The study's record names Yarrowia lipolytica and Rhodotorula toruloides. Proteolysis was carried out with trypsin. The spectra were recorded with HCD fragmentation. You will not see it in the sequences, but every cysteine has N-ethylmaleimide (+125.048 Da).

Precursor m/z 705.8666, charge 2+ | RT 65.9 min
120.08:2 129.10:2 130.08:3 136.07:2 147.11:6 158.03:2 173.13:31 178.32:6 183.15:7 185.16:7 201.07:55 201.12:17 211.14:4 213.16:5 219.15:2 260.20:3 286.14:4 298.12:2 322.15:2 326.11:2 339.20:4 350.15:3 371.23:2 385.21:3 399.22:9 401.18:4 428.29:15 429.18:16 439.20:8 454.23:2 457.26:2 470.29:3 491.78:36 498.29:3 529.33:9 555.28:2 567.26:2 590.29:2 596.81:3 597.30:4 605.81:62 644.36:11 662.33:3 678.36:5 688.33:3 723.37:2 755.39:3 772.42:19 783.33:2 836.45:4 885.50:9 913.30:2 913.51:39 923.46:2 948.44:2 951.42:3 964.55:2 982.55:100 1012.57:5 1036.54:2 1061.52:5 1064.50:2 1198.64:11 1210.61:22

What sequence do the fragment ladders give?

Since the precursor at m/z 705.8666 has charge 2+, its neutral mass is 1409.719 Da.

Reading the y ions from the C-terminus, with water plus a proton (19.018) as the start:
y1 147.11: +128.09 = K
y2 260.20: +113.09 = L/I
y4 428.29: +168.09 = a mass that would fit A + P
y5 529.33: +101.04 = T
y6 644.36: +115.03 = D
y7 772.42: +128.06 = Q
y8 885.50: +113.08 = L/I
y9 982.55: +97.05 = P
y10 1210.61: +228.06 = C(+125.05)
Subtracting the last y ion from MH+: 200.12 = a mass that would fit L/I + S, or T + V

The b series is read from the N-terminus and starts from a proton (1.007):
b2 201.12: +200.11 = a mass that would fit L/I + S, or T + V
b3 429.18: +228.06 = C(+125.05)

Putting the steps together: <gap 200.11>CPLQDT<gap 168.09>LK. This is not a full sequence. L = Leu or Ile.

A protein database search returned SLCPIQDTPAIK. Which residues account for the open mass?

200.11 Da is SL, whose residues add up to 200.116.
168.09 Da is PA, whose residues add up to 168.090.
Peptide mass: 1409.722 Da (calculated).

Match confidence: 99%
Fragment ions:
- y1-18, 129.10
- y1-17, 130.08
- y1, 147.11
- a2, 173.13
- PI-28 internal, 183.15
- b2, 201.12
- PI internal, 211.14
- y2, 260.20
- CP-28 internal, 298.12
- CP internal, 326.11
- PIQ internal, 339.20
- a3, 401.18
- y4, 428.29
- b3, 429.18
- LCP internal, 439.20
- PIQD internal, 454.23
- y9^2, 491.78
- y5, 529.33
- PIQDT internal, 555.28
- CPIQ internal, 567.26
- y10-18^2, 596.81
- y10-17^2, 597.30
- y10^2, 605.81
- y6, 644.36
- y7-17, 755.39
- y7, 772.42
- y8, 885.50
- y9-18, 964.55
- y9, 982.55
- y10, 1210.61